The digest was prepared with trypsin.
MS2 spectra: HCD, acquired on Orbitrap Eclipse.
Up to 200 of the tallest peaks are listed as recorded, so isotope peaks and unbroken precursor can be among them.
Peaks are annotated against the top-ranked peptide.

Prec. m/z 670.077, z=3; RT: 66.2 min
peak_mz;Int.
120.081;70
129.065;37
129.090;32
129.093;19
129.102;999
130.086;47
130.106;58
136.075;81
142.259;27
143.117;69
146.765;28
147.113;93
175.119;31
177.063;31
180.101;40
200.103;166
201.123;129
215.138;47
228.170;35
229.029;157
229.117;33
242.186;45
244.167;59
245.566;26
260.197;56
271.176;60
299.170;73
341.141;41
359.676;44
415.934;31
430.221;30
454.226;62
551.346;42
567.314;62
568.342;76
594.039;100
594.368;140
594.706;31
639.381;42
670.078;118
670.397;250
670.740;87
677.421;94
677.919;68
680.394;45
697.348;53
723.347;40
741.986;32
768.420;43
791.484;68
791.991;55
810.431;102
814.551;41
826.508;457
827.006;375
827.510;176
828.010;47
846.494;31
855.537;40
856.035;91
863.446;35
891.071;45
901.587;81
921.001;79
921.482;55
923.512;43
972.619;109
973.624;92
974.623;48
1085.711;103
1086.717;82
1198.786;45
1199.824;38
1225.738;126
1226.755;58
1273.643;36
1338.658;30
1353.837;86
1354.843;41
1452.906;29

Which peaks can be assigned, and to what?
147.113: y1 +K | 814.551: y8 | 901.587: y9 +S | 972.619: y10 +A | 1085.711: y11 +L | 1198.786: y12 +L | 826.508: y16++ | 594.039: y17+++ +K | 229.117: b2 +DL | 697.348: b6 | 810.431: b7 +L | 923.512: b8 +L | 846.494: b16++ | 129.102: y1-H2O | 130.086: y1-NH3 | 228.170: y2-H2O | 201.123: a2 | 670.078: prec+++ | 200.103: internal GAA | 299.170: internal GAAV | 454.226: internal PENL | 567.314: internal PENLL | 680.394: internal PENLLL | 130.106: y1-H2O 13C | 594.368: y17+++ 13C | 594.706: y17+++ 13C2 | 827.006: y16++ 13C | 827.510: y16++ 13C2 | 828.010: y16++ 13C3 | 973.624: y10 13C | 974.623: y10 13C2 | 1086.717: y11 13C

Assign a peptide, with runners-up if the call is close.
  DLKPENLLLASKLKGAAVK (0.99)